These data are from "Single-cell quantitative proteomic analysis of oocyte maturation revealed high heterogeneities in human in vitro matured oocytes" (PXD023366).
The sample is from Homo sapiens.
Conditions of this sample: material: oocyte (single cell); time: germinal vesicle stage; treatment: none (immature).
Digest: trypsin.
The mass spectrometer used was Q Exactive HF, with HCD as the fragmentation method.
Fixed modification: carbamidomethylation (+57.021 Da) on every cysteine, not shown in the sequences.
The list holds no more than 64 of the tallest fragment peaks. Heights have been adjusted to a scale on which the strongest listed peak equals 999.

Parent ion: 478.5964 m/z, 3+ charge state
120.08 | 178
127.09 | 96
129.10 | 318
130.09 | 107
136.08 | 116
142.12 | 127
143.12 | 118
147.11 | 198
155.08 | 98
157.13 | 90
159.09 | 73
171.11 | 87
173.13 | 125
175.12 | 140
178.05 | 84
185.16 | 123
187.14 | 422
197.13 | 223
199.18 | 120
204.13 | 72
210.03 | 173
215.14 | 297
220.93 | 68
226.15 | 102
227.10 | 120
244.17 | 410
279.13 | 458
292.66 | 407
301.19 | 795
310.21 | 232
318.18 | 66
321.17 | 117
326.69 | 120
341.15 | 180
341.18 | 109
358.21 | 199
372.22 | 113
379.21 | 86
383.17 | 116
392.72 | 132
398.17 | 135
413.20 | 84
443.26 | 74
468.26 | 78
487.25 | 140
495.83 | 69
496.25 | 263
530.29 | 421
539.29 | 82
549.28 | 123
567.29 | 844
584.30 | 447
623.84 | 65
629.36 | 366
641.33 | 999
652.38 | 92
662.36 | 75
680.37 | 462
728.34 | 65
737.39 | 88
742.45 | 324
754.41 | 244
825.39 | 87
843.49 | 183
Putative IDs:
  STHGLAILGPENPK, 0.99
Formula: C63H104N18O20
Precursor mass error: -0.0 ppm
Share of listed intensity explained: 53%
Bonds covered: 10 of 13
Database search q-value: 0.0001
Protein's organism: Homo sapiens
Measured neutral mass: 1432.767 Da
Fragment matches:
147.11 → y1
244.17 → y2
358.21 → y3
487.25 → y4
584.30 → y5
292.66 → y5²⁺
641.33 → y6
321.17 → y6²⁺
754.41 → y7
383.17 → b4
496.25 → b5
567.29 → b6
680.37 → b7
129.10 → y1-H2O
130.09 → y1-NH3
226.15 → y2-H2O
341.18 → y3-NH3
549.28 → b6-H2O
662.36 → b7-H2O
468.26 → a5
539.29 → a6
652.38 → a7
127.09 → int(GP-CO)
143.12 → int(GL-CO)
155.08 → int(GP)
171.11 → int(GL)
227.10 → int(PE)
341.15 → int(PEN)
379.21 → int(HGLA)
398.17 → int(GPEN)
Another precursor seems to contribute: ITLVSAAPGK (2+), giving y2 204.13, b2 215.14, y3 301.19, y4 372.22, y5 443.26, y6 530.29, y7 629.36, y8 742.45, y9 843.49